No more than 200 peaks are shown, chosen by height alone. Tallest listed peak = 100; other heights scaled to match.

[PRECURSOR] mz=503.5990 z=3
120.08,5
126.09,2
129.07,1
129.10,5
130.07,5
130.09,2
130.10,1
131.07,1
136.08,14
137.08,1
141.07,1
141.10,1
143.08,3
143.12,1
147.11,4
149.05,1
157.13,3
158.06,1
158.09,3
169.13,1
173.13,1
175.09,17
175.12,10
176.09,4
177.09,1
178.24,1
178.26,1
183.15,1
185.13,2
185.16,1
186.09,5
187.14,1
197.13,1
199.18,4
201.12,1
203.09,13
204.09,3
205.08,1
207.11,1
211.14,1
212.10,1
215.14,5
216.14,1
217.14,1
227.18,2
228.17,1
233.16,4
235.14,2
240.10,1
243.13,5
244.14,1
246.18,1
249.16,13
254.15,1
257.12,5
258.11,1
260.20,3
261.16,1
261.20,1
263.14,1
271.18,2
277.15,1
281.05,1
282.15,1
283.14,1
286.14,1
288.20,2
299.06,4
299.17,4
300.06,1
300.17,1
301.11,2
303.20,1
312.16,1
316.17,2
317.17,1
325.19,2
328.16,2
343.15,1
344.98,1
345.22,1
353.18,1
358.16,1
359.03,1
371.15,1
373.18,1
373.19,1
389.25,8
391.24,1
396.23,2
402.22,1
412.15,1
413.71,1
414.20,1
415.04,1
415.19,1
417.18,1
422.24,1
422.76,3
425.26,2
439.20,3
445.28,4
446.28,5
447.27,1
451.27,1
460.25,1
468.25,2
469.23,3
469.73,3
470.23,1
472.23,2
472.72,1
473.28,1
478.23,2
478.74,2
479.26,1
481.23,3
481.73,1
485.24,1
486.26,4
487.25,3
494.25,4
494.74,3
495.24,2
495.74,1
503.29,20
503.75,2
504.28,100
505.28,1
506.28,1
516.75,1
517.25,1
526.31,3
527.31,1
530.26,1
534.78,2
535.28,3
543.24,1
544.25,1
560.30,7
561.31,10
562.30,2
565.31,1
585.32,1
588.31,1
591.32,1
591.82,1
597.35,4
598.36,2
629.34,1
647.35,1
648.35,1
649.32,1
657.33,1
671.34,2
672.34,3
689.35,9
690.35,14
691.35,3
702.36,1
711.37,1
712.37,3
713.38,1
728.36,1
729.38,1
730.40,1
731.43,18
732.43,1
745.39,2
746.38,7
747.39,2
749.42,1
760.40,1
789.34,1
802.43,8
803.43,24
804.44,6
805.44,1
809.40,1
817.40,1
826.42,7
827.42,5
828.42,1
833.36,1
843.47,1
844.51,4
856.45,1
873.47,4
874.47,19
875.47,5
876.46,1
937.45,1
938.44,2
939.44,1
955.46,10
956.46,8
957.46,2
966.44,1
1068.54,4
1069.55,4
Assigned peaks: 955.46 y8; 175.12 y1; 956.46 y8 13C; 826.42 y7; 257.12 b3; 827.42 y7 13C; 597.35 y5; 299.17 y5++; 1068.54 y9; 1069.55 y9 13C; 143.08 b2; 158.09 y1-NH3; 526.31 y4; 712.37 y6; 469.73 y8-NH3++; 469.23 y8-H2O++; 288.20 y2; 478.23 y8++; 425.26 y3; 271.18 y2-NH3; 534.78 y9++; 328.16 b4; 957.46 y8 13C2; 478.74 y8++ 13C; 938.44 y8-NH3; 598.36 y5 13C; 713.38 y6 13C; 300.17 a4; 240.10 b3-NH3; 937.45 y8-H2O; 591.32 y10++; 809.40 y7-NH3; 591.82 y10++ 13C; 413.71 y7++; 828.42 y7 13C2; 470.23 y8-NH3++ 13C; 966.44 b10-NH3; 939.44 y8-NH3 13C
Possible identities:
1. AANALIENDATHLR [confident, 99%]
Modified residues: none
Theoretical neutral mass: 1507.7743 Da
Precursor neutral mass: 1507.775 Da
Residues whose order the peaks leave open: none

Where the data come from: The sample was taken from Moorella thermoacetica ATCC 39073. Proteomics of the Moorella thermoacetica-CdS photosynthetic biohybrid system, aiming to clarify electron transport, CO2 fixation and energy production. Sample details: strain: ATCC 39073. Protein digestion was performed with trypsin. Which instrument and fragmentation? Orbitrap Fusion Lumos and HCD.